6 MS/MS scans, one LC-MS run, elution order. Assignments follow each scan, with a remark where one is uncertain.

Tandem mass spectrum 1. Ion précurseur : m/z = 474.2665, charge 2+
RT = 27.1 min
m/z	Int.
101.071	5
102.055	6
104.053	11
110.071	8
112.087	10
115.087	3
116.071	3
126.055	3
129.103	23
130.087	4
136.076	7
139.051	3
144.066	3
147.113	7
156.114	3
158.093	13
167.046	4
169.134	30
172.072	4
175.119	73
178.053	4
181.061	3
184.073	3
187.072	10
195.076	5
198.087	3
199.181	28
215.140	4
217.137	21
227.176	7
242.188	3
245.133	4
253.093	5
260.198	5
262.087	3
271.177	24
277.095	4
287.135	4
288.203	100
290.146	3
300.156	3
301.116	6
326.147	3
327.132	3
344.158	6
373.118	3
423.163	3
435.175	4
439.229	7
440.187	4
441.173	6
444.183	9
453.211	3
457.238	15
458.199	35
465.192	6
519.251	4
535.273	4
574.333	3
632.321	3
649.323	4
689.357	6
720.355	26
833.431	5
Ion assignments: y1 +K 147.113, y5 535.273, y7 +AN 720.355, y8 +I 833.431, b2 +II 227.176, y1-H2O 129.103, y1-NH3 130.087, a2 199.181, Imm-E 102.055
Candidate: IIANTGTEK at M+1 85% / other 15%

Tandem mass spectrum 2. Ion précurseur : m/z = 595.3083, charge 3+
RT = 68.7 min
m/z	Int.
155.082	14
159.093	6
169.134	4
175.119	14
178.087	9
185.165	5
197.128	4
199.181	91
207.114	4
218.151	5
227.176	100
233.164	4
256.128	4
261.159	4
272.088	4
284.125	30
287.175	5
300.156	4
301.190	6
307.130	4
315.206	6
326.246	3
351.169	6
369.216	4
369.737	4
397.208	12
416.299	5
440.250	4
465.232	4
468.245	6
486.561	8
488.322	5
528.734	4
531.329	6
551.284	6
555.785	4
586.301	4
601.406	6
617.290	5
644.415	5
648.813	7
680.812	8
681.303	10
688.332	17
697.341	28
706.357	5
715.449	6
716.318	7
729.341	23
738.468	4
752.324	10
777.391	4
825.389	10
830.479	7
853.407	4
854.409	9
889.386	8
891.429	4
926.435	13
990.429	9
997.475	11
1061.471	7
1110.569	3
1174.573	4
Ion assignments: y3 +GM(+15.99)K 351.169, y5²⁺ +SE 284.125, y7 +AN 752.324, y8 +H 889.386, y9 +T 990.429, y10 +A 1061.471, y13²⁺ +GEL 680.812, y14²⁺ +P 729.341, y14³⁺ 486.561, b2 +LL 227.176, b3 +V 326.246, y3-CH4SO 287.175, y6-CH4SO 617.290, y7-CH4SO 688.332, y8-CH4SO 825.389, y9-CH4SO 926.435, y10-CH4SO 997.475, y13-CH4SO²⁺ 648.813, y14-CH4SO²⁺ 697.341, a2 199.181, int(PG) 155.082, int(VP-CO) 169.134, int(VP) 197.128, int(GEL) 300.156, int(PGEL) 397.208, int(PGELA) 468.245
Candidate: LLVPGELATHANSEGM(+15.99)K at M+1 99%

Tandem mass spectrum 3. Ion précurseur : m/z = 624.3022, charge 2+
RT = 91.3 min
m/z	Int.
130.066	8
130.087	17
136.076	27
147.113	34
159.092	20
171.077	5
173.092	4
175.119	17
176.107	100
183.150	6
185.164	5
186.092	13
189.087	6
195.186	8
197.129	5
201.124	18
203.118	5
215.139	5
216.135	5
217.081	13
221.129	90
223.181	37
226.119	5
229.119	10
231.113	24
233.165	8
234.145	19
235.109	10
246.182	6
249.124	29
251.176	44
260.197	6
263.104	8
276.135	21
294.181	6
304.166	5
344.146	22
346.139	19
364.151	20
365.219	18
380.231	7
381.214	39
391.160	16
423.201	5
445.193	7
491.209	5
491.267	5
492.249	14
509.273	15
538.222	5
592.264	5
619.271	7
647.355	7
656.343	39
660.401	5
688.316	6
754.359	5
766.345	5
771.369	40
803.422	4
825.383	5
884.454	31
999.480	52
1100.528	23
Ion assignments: y1 +K 147.113, y2 +S 234.145, y3 +F 381.214, y4 +Q 509.273, y5 +F 656.343, y6 +D 771.369, y7 +L 884.454, y8 +D 999.480, y9 +T 1100.528, b2 +FT 249.124, b3 +D 364.151, b5 +LD 592.264, y1-NH3 130.087, y2-H2O 216.135, y4-H2O 491.267, y4-NH3 492.249, b2-H2O 231.113, b3-H2O 346.139, a2 221.129, int(TD-CO) 189.087, int(DL-CO) 201.124, int(TD) 217.081, int(DL) 229.119, int(FS) 235.109, int(DF) 263.104, int(FQ) 276.135, int(DLD) 344.146, int(DFQ) 391.160, int(FQF) 423.201, int(TDLD) 445.193
Candidate: FTDLDFQFSK 99%

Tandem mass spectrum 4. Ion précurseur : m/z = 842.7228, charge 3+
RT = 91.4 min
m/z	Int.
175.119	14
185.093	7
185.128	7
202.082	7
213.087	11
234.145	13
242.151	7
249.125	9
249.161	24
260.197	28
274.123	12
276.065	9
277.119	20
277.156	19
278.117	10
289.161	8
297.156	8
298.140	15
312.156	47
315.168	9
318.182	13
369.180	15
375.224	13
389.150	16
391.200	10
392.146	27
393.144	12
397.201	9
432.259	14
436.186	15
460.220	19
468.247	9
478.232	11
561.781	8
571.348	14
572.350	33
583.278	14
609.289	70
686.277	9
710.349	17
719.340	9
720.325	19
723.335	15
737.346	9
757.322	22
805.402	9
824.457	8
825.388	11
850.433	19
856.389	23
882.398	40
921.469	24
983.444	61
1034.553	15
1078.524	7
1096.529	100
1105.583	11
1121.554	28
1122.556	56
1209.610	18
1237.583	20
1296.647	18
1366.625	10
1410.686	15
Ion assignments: y2 +SK 234.145, y5 +PDY 609.289, y6 +Q 737.346, y6²⁺ 369.180, y7 +L 850.433, y8 +A 921.469, y9 +L 1034.553, y10 +A 1105.583, b2 +LC(+57.02) 274.123, b3 +D 389.150, b6 +PEA 686.277, b7 +A 757.322, b8 +V 856.389, y6-H2O 719.340, y6-NH3 720.325, int(AAV) 242.151, int(PEA) 298.140, int(PEAAV) 468.247
Candidate: LC(+57.02)DPEAAVSDC(+57.02)TTALALQPDYSK at M+1 99%

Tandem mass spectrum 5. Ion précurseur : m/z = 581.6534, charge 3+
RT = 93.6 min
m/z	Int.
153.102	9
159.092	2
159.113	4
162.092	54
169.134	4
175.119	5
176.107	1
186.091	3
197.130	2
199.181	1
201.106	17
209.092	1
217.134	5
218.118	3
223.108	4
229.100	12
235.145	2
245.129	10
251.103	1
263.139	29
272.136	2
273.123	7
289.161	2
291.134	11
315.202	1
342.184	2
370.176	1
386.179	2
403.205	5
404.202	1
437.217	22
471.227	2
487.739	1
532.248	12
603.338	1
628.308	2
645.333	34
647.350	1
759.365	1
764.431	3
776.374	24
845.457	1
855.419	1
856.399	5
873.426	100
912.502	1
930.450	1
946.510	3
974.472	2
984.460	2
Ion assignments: y1 +R 175.119, y4 +K(+57.02)GW 603.338, y6 +EI 845.457, y7 +T 946.510, a2 159.113, Imm-W 159.092
Candidate: SVPVETAITEIK(+57.02)GWR 40% / other 60%

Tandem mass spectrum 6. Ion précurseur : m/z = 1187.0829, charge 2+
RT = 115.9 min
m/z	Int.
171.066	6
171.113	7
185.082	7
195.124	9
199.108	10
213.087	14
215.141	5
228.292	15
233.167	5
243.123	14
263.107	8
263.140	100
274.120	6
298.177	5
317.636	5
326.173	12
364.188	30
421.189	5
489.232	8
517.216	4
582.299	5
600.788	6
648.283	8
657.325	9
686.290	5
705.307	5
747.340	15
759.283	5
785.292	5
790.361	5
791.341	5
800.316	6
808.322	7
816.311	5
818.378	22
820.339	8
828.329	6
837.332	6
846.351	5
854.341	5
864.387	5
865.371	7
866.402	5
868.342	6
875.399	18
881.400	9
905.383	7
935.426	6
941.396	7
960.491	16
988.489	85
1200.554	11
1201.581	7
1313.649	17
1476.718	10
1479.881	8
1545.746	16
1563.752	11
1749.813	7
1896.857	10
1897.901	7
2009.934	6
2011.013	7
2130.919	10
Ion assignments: y2 +PF 263.140, y3 +T 364.188, b2 +AV 171.113, b7 648.283, b8 +V 747.340, b9 +A 818.378, b10 +G 875.399, b11 +L 988.489, b13 +PD 1200.554, b13²⁺ 600.788, b14 +I 1313.649, b14²⁺ 657.325, b15 +Y 1476.718, b16 +S 1563.752, b17 +W 1749.813, b18 +F 1896.857, b16-H2O 1545.746, b17-H2O²⁺ 866.402, a11 960.491, int(TP) 199.108, int(PD) 213.087, int(IT) 215.141, int(SW) 274.120, int(LPD) 326.173, int(SWF) 421.189, int(PDIY) 489.232
Candidate: AVGHD(-18.01)GEVAGLPDIYSWFITPF 60% / AVGHDGE(-18.01)VAGLPDIYSWFITPF 25% / other 15%
Too few site-determining ions to place the modification firmly.

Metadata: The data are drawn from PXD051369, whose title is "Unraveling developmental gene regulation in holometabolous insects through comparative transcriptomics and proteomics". Sample source (organism): Bombyx mori. Sample conditions: material: whole animal; time: egg, freshly laid (white); stage: egg. Digestion of the proteins employed trypsin. Instrument: Orbitrap Exploris 480 (fragmentation by HCD).